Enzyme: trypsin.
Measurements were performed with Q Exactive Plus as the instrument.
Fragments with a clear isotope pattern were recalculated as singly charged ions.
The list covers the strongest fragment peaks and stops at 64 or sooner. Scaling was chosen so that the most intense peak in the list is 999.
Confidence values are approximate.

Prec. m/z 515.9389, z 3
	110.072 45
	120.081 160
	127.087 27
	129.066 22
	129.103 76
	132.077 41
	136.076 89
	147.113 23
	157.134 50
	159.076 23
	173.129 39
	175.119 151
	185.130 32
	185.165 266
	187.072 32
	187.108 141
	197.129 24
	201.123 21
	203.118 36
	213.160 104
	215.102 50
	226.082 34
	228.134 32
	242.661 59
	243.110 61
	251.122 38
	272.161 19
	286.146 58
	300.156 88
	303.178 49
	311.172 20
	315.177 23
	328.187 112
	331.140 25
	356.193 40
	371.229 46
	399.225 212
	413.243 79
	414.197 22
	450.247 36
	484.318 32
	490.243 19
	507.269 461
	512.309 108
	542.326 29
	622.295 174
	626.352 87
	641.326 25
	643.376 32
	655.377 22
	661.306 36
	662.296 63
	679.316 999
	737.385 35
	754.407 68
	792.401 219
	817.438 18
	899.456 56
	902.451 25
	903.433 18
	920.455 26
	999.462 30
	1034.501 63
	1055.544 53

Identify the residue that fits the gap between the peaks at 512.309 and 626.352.
Gap 114.043: asparagine (N), residue mass 114.043.

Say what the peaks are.
y6 679.316 | y4 507.269 | a2 185.165 | y7 792.401 | b4 399.225 | y5 622.295 | imm. F 120.081 | y1 175.119 | int VD-CO 187.108 | b3 328.187 | b5 512.309 | b2 213.160 | int DAI 300.156 | b6 626.352 | b7 754.407 | y6-NH3 662.296 | y9 1034.501 | int NQ 243.110 | int AI-CO 157.134 | int VD 215.102 | y2 303.178 | a4 371.229 | int INQ 356.193 | y6-H2O 661.306 | y3 450.247 | b7-NH3 737.385 | int AI 185.130 | int IN 228.134 | int DA 187.072 | a5 484.318 | y8 920.455 | y8-H2O 902.451 | int DA-CO 159.076 | int DAIN 414.197 | y4-NH3 490.243 | y8-NH3 903.433

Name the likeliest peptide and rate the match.
LVDAINQLGDGFQR [confident, 99%]

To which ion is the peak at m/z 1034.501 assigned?
m/z 1034.501 is labelled y9, which refers to the last 9 residues (NQLGDGFQR), charge 1+.

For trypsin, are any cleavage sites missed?
No site was missed.

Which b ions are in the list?
b2, b3, b4, b5, b6 and b7.

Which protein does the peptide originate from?
Aspartate ammonia-lyase (TUM16652_04680, A0ABD0BP20), residues 163 to 176; number of other genes with the same peptide: 2.